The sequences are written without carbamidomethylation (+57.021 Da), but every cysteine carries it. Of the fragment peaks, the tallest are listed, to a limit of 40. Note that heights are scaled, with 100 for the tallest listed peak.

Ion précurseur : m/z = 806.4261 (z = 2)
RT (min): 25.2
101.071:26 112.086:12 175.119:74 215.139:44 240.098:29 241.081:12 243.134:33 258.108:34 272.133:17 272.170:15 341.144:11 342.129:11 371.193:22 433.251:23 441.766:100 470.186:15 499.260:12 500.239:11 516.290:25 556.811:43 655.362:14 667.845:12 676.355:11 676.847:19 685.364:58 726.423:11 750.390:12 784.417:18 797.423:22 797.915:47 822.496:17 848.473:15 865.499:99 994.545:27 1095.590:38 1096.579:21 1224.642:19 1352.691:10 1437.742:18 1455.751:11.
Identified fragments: 101.07: immonium Q | 112.09: immonium R-NH3 | 175.12: y1+ | 215.14: a2+ | 240.10: internal EQ-H2O | 243.13: b2+ | 258.11: internal EQ | 272.13: y2-NH3+ | 371.19: b3+ | 433.25: y7-NH3++ | 441.77: y7++ | 499.26: y4-NH3+ | 500.24: b4+ | 516.29: y4+ | 556.81: y9++ | 655.36: y5-NH3+ | 676.36: y11-H2O++ | 676.85: y11-NH3++ | 685.36: y11++ | 797.42: parent-H2O++ | 797.92: parent-NH3++ | 865.50: y7-NH3+ | 994.55: y8-NH3+ | 1095.59: y9-NH3+ | 1096.58: b9+ | 1224.64: y10-NH3+ | 1352.69: y11-NH3+ | 1437.74: b12+
Hits:
* LEQETEPLRNINR [very strong, 99%]
Elemental formula: C67H114N22O24
Precursor error: +0.0 ppm
Observed mass: 1610.838 Da
Stretches of unproven order: L1-E2, T5-E6, P7-R9, N10-N12

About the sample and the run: Sample details: run type: standard. Frag. method: HCD. No biological sample was used; the peptides were synthesised.